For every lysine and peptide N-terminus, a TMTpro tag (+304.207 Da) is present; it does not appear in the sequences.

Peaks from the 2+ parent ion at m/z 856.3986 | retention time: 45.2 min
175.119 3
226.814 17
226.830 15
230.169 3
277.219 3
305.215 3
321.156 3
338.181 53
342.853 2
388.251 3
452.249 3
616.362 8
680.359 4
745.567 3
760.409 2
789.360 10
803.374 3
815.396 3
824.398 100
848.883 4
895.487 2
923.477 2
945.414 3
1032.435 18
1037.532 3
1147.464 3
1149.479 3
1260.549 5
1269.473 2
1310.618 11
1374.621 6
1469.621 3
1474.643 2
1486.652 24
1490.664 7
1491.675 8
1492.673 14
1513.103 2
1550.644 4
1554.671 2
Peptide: M(ox)LDSGYNSADYR - 0.99
Modified residues: oxidation on M1
Molecular formula: C66[13C]7H111N17[15N]2O26S
Error: -1.0 ppm
Explained intensity: 61%
Cleavages seen: 5 of 11
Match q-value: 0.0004
Protein: Uncharacterized protein (Bd2212, Q6ML11)
Organism: Bdellovibrio bacteriovorus
Measured neutral mass: 1710.783 Da
Ions assigned:
m/z 175.12: y1
m/z 338.18: y2
m/z 1032.44: y9
m/z 1147.46: y10
m/z 1260.55: y11
m/z 452.25: b1
m/z 680.36: b3
m/z 1374.62: b10
m/z 321.16: y2-NH3
m/z 616.36: b3-CH4SO
m/z 923.48: b6-CH4SO
m/z 1310.62: b10-CH4SO
m/z 824.40: p-CH4SO^2
m/z 305.22: intact tag

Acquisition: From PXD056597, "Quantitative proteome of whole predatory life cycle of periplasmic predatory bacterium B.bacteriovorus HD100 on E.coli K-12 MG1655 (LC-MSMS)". Taxonomy: Bdellovibrio bacteriovorus HD100. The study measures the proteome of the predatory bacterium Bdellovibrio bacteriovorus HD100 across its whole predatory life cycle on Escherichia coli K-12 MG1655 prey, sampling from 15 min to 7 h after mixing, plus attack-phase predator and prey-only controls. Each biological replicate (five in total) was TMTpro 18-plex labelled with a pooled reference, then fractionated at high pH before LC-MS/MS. Experimental condition: strain: HD100 and K-12 MG1655; material: cell pellet; genotype: wild type; medium: Ca/HEPES buffer. Proteolytic enzyme: trypsin. Source instrument: Orbitrap Fusion Lumos.